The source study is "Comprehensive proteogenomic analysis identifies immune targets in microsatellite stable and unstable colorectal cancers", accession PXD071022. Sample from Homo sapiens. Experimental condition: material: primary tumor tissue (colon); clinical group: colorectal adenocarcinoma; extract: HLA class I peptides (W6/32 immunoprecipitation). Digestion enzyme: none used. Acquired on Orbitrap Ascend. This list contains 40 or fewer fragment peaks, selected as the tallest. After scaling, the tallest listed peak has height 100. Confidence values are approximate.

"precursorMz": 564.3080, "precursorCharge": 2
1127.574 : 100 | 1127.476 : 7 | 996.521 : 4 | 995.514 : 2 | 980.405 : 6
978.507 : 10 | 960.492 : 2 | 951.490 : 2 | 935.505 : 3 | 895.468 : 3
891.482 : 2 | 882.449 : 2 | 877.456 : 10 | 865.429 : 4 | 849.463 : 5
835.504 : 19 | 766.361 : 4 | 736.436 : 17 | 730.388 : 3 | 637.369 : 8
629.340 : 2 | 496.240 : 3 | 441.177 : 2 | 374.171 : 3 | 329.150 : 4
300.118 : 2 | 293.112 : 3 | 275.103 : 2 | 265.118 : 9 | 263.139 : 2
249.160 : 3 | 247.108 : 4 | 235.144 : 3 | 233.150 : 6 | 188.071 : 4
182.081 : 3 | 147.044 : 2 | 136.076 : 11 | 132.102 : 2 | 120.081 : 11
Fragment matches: y1 = 132.102 | y2 = 233.150 | y5 = 637.369 | y6 = 736.436 | y7 = 835.504 | b2 = 293.112 | b7 = 895.468 | b8 = 996.521 | b2-H2O = 275.103 | b3-H2O = 374.171 | b5-H2O = 629.340 | b6-H2O = 730.388 | b7-H2O = 877.456 | b8-H2O = 978.507 | a2 = 265.118 | int YV-CO = 235.144 | int YV = 263.139 | Imm-F = 120.081 | Imm-Y = 136.076
Proposed peptide: EYVVRTFTL
How sure: 99%
Other candidates: none found
Theoretical neutral mass: 1126.6023 Da | Precursor error: -0.7 ppm | Intensity explained: 44% | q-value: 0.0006 | Source protein: Receptor-type tyrosine-protein phosphatase kappa (PTPRK, Q15262) | Protein's organism: Homo sapiens | Residues whose order the peaks leave open: E1-Y2, R5-F7